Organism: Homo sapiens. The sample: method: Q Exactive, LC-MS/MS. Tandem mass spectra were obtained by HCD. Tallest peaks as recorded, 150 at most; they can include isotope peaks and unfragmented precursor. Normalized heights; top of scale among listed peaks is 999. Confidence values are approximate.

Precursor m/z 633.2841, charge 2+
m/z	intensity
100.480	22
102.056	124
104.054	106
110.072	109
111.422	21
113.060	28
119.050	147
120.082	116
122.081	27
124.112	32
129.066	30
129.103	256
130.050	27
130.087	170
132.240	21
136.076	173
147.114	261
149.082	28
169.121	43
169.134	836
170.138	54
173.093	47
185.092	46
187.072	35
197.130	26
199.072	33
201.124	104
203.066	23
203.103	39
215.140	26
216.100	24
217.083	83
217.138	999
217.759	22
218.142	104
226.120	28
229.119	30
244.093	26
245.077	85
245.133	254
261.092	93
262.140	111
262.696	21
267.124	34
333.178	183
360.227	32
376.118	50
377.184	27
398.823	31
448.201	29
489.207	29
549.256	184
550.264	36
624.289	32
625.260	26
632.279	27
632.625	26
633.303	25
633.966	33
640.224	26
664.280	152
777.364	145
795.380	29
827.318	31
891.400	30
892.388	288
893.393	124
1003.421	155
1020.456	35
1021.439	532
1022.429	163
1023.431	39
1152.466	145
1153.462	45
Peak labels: {"147.11": "y1", "262.14": "y2", "333.18": "y3", "448.20": "y4", "549.26": "y5", "664.28": "y6", "777.36": "y7", "892.39": "y8", "1021.44": "y9", "1152.47": "y10", "245.13": "b2", "489.21": "b4", "129.10": "y1-18", "130.09": "y1-17", "1003.42": "y9-18", "217.14": "a2", "624.29": "p-18^2+", "187.07": "internal N(+0.98)A", "199.07": "internal DT-18", "201.12": "internal DL-28", "217.08": "internal DT", "229.12": "internal DL", "245.08": "internal ED", "261.09": "internal ME", "376.12": "internal MED", "102.06": "Imm-E", "104.05": "Imm-M", "218.14": "a2 13C", "550.26": "y5 13C", "893.39": "y8 13C", "1153.46": "y10 13C"}
Match: IMEDLDTN(+0.98)ADK
ID confidence: 99%
Modified residues: deamidation on N8
Measured neutral mass: 1264.554 Da
Order not shown by the fragments: none